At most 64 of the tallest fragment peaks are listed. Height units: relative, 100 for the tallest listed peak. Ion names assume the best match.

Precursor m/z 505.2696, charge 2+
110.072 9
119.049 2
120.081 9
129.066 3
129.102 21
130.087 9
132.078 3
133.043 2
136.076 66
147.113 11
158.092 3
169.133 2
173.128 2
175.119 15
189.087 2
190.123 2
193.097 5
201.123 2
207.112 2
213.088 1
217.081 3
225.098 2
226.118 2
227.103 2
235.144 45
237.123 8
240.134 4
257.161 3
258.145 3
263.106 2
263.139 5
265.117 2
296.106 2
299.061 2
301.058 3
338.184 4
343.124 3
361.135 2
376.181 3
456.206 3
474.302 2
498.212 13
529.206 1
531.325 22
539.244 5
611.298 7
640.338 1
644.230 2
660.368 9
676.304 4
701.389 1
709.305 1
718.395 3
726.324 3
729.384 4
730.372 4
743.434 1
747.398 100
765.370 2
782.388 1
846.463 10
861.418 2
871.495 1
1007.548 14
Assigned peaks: 136.076 (immonium Y), 158.092 (y(1)-17), 173.128 (int. SI-28), 175.119 (y(1)), 189.087 (int. SE-28), 201.123 (int. SI), 217.081 (int. SE), 235.144 (a(2)), 240.134 (int. GSI-18), 257.161 (y(2)-17), 258.145 (int. GSI), 263.139 (b(2)), 361.135 (int. SEGS), 474.302 (y(4)), 531.325 (y(5)), 660.368 (y(6)), 729.384 (y(7)-18), 730.372 (y(7)-17), 747.398 (y(7)), 846.463 (y(8))
Best candidate: YVSEGSIVR 0.99
Modified residues: none | Formula: C44H72N12O15 | Precursor mass error: +0.6 ppm | Share of listed intensity explained: 63% | Backbone bonds with an ion: 6 of 8 | From protein: Toxin 3FTx-Lei1 (408547, A0A7M7GN27) | Position in protein: 66-74 | Taxon: Apis mellifera | Measured neutral mass: 1008.525 Da

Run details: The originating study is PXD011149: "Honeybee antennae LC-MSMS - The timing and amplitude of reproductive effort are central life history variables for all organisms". Taxon: Apis mellifera. Proteolytic enzyme: trypsin. Analysis was carried out on Q Exactive.